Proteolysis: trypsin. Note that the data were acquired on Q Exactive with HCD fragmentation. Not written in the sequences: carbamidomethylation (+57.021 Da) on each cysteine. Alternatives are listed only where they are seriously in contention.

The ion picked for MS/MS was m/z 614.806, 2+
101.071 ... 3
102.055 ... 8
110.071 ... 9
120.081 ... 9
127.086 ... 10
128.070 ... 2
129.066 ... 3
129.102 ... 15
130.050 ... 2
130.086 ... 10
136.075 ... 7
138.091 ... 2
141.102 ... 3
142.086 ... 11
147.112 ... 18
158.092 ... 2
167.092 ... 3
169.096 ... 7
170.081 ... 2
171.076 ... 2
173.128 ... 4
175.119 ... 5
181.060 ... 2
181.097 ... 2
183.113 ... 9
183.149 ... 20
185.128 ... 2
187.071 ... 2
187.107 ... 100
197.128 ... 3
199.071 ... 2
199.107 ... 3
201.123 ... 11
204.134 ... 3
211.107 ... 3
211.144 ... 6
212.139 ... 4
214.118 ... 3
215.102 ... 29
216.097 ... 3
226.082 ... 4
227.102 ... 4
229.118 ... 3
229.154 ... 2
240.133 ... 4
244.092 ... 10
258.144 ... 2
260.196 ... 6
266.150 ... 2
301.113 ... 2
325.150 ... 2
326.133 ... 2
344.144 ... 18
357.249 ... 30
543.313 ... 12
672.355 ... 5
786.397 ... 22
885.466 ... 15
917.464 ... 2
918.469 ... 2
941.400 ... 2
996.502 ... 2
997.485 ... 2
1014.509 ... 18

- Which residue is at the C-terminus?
  That is lysine (K).

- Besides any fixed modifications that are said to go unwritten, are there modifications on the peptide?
  Nope.

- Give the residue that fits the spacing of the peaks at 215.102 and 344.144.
  The step is 129.042; glutamate (E) has residue mass 129.043 and matches it.

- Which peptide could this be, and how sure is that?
  DVEVNEGEPIK
Probability: 0.99

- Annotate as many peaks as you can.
  147.11 is y1 +K | 260.20 is y2 +I | 357.25 is y3 +P | 543.31 is y5 +GE | 672.36 is y6 +E | 786.40 is y7 +N | 885.47 is y8 +V | 1014.51 is y9 +E | 215.10 is b2 +DV | 344.14 is b3 +E | 129.10 is y1-H2O | 130.09 is y1-NH3 | 996.50 is y9-H2O | 997.49 is y9-NH3 | 326.13 is b3-H2O | 187.11 is a2 | 183.15 is internal PI-CO | 187.07 is internal EG | 199.11 is internal EP-CO | 201.12 is internal VE-CO | 211.11 is internal VE-H2O | 211.14 is internal PI | 214.12 is internal VN | 216.10 is internal NE-CO | 226.08 is internal NE-H2O | 227.10 is internal EP | 229.12 is internal VE | 244.09 is internal NE | 301.11 is internal NEG | 102.06 is E immonium